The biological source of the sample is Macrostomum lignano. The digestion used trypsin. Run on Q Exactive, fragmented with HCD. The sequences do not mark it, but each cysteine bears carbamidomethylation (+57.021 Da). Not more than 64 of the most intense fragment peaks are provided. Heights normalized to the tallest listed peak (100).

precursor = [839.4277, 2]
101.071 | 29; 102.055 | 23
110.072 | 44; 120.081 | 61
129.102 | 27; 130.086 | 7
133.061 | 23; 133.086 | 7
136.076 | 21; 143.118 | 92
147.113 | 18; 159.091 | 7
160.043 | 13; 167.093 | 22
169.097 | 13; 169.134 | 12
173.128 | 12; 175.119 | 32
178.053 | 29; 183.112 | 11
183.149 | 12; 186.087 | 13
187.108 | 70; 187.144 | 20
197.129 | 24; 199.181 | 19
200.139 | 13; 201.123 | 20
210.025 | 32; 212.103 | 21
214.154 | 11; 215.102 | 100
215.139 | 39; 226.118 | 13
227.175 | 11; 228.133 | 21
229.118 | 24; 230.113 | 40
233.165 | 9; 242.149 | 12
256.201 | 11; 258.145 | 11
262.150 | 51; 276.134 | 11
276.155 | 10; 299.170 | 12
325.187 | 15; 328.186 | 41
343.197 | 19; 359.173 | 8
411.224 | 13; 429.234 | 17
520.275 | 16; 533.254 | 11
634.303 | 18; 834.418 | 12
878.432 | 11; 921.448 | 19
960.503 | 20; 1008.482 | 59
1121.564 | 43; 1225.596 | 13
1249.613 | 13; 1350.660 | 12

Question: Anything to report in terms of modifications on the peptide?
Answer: No modification to report.

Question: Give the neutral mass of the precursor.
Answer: 1676.841 Da, where the mass equals 2 times (m/z − 1.00728).

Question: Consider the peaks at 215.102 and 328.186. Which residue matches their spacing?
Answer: The observed gap, 113.084, agrees with the residue mass of leucine or isoleucine (L/I), 113.084.

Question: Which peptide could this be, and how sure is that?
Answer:
1. DVLTQISSSLTEQEK (high, 99%)

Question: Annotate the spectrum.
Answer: 101.071 is imm(Q); 102.055 is imm(E); 129.102 is y(1)-H2O; 130.086 is y(1)-NH3; 147.113 is y(1); 187.108 is a(2); 215.102 is b(2); 258.145 is y(2)-H2O; 276.155 is y(2); 325.187 is int. LTQ-H2O; 328.186 is b(3); 343.197 is int. LTQ; 411.224 is b(4)-H2O; 429.234 is b(4); 533.254 is y(4); 634.303 is y(5); 834.418 is y(7); 921.448 is y(8); 1008.482 is y(9); 1121.564 is y(10); 1249.613 is y(11); 1350.660 is y(12)